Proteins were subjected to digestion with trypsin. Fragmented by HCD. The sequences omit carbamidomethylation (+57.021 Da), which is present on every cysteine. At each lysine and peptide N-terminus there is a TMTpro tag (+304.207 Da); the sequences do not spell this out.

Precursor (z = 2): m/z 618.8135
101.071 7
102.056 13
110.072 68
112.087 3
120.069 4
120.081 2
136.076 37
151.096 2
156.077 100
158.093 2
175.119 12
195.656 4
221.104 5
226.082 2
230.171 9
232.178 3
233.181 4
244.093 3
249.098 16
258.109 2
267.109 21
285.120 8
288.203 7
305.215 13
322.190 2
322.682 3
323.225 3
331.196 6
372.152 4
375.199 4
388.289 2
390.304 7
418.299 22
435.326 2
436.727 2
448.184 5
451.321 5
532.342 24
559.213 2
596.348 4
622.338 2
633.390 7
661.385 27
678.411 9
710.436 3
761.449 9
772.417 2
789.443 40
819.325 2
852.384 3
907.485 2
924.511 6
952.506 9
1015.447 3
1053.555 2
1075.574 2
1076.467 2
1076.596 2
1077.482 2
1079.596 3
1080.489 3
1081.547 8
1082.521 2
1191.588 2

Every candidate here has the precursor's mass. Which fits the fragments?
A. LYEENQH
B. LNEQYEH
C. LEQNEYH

B fits best. Matched b and y ions per candidate: 4 for A, 10 for B and 6 for C.

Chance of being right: 99%
Marked peaks: [(101.071, "imm Q"), (102.056, "imm E"), (110.072, "imm H"), (136.076, "imm Y"), (156.077, "y1"), (226.082, "internal-NE-18"), (244.093, "internal-NE"), (258.109, "internal-EQ"), (267.109, "y2-18"), (285.120, "y2"), (305.215, "tag ion"), (372.152, "internal-NEQ"), (390.304, "a1"), (418.299, "b1"), (448.184, "y3"), (532.342, "b2"), (559.213, "y4-17"), (633.390, "a3"), (661.385, "b3"), (761.449, "a4"), (772.417, "b4-17"), (789.443, "b4"), (819.325, "y6"), (924.511, "a5"), (952.506, "b5"), (1053.555, "a6"), (1081.547, "b6")]